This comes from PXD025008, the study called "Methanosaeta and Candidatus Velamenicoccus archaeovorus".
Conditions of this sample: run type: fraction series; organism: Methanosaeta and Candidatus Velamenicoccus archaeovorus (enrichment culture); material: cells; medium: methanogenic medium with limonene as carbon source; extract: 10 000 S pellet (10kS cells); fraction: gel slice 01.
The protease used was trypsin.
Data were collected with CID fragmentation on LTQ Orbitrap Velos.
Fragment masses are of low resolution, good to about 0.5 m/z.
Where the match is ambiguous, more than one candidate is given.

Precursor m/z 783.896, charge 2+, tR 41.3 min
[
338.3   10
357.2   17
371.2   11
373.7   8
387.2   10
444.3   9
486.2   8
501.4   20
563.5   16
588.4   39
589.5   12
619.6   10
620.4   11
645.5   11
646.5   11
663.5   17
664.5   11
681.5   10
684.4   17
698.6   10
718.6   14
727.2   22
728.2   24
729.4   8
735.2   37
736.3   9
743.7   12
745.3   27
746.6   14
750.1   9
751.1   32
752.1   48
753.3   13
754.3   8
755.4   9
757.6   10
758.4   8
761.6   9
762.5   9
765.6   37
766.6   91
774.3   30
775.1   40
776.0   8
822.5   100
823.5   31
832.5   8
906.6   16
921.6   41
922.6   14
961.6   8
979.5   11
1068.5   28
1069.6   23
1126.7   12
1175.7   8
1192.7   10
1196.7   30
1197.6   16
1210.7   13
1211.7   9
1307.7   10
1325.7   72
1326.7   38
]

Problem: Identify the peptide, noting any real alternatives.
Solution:
  LQEQM[Oxidation]VSFSGSPLK (99%)

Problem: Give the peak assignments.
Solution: 357.2 y3 +PLK, 444.3 y4 +S, 501.4 y5 +G, 588.4 y6 +S, 735.2 y7 +F, 822.5 y8 +S, 921.6 y9 +V, 1068.5 y10 +M[Oxidation], 1196.7 y11 +Q, 1325.7 y12 +E, 663.5 y12^2, 371.2 b3 +LQE, 745.3 b6 +QM[Oxidation]V, 832.5 b7 +S, 979.5 b8 +F, 1210.7 b11 +SGS, 1307.7 b12 +P, 728.2 b6-NH3, 961.6 b8-H2O, 1192.7 b11-H2O, 775.1 parent-H2O^2, 589.5 y6+i, 729.4 b6-NH3+i, 736.3 y7+i, 823.5 y8+i, 922.6 y9+i, 1069.6 y10+i, 1197.6 y11+i, 1211.7 b11+i, 1326.7 y12+i

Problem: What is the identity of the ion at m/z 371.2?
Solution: m/z 371.2 is assigned as b3, that is, the first 3 residues (LQE), charge 1+.

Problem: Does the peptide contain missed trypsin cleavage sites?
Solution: Missed cleavages: none.